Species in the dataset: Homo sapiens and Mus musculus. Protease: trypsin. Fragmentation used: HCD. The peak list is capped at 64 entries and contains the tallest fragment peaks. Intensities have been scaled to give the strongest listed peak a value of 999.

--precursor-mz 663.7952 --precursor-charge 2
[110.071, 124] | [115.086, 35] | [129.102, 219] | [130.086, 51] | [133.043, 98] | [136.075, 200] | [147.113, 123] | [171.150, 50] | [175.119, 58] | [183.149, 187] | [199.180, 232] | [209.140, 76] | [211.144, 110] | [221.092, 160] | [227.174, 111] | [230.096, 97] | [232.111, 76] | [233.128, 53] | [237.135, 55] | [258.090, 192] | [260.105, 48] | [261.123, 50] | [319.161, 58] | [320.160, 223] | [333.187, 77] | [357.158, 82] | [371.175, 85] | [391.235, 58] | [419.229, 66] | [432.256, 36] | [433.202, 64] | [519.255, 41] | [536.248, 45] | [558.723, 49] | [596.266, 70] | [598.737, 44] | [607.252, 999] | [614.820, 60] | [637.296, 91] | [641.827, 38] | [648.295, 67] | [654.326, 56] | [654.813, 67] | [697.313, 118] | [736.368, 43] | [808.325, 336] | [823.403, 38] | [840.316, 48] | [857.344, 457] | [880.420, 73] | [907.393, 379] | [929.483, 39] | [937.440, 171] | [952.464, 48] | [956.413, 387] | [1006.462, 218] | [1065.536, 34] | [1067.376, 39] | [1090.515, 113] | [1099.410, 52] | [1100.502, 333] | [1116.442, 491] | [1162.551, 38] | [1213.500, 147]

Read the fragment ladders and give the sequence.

Since the precursor at m/z 663.7952 has charge 2+, its neutral mass is 1325.576 Da.

Reading the y ions from the C-terminus, with water plus a proton (19.018) as the start:
y1 147.113: +128.095 = K
y3 319.161: +172.048 = perhaps D + G (order unknown)
y4 433.202: +114.041 = N
y5 596.266: +163.064 = Y
y6 697.313: +101.047 = T
y7 857.344: +160.031 = C(+57.02)
y8 956.413: +99.069 = V
y9 1116.442: +160.029 = C(+57.02)
y10 1213.500: +97.058 = P
Gap from the last y ion to MH+: 113.08 = L/I

b fragments, read from the N-terminus, starting with one proton (1.007):
b2 211.144: +210.137 = perhaps L/I + P (order unknown)
b3 371.175: +160.031 = C(+57.02)

Putting the steps together: LPC[+57.0215]VC[+57.0215]TYN<gap 172.048>K. This is not a full sequence. Each L may be isoleucine.

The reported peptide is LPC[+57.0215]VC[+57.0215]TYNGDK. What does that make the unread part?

The gap of 172.048 is GD, calculated 172.048.
Total: 1325.574 Da calculated, 1325.576 Da from the precursor.

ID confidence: 99%
Peak assignments:
mz,ion
129.102,y1-H2O
130.086,y1-NH3
133.043,immonium C(cam)
136.075,immonium Y
147.113,y1
183.149,a2
211.144,b2
230.096,int. PC[+57.0215]-CO
232.111,int. C[+57.0215]V-CO
258.090,int. PC[+57.0215]
260.105,int. C[+57.0215]V
319.161,y3
357.158,int. PC[+57.0215]V
371.175,b3
433.202,y4
558.723,y9++
596.266,y5
598.737,y10-NH3++
607.252,y10++
697.313,y6
840.316,y7-NH3
857.344,y7
956.413,y8
1099.410,y9-NH3
1116.442,y9
1213.500,y10